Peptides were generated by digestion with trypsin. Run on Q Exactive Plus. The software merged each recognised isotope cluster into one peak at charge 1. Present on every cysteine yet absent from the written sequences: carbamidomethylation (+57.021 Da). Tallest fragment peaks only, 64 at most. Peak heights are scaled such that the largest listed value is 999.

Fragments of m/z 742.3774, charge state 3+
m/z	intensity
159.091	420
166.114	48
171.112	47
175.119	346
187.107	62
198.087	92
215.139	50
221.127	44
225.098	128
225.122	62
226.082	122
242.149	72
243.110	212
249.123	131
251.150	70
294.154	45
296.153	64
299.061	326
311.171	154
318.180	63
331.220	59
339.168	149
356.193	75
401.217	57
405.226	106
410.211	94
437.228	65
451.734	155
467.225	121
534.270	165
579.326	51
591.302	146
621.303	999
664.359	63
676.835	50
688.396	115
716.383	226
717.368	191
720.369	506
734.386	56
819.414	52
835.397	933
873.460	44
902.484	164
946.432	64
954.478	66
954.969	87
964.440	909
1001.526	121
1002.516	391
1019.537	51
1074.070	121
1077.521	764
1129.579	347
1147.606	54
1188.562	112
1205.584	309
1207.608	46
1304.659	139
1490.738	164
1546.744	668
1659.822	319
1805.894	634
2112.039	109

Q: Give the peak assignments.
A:
y1: 175.12
y2: 331.22
y2++: 166.11
y4: 591.30
y4++: 296.15
y6: 819.41
y6++: 410.21
y11++: 676.84
y13: 1546.74
y14: 1659.82
y16++: 954.48
y18: 2112.04
b2: 171.11
b3: 318.18
b8: 873.46
b8++: 437.23
b4-H2O: 401.22

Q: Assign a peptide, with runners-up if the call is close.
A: LGFTFLGHVVGYDIDMERR
Match confidence: confident
Likely co-fragmented peptide: QNIQLHWVQLEDVSEVMR, 3+, precursor 742.04. Ions: b2 243.11, b3 356.19, y3 405.23, y4 534.27, y5 621.30, y6 720.37, y7 835.40, y8 964.44, b8 1019.54, y9 1077.52, b9 1147.61, y10 1205.58, y11 1304.66, y12 1490.74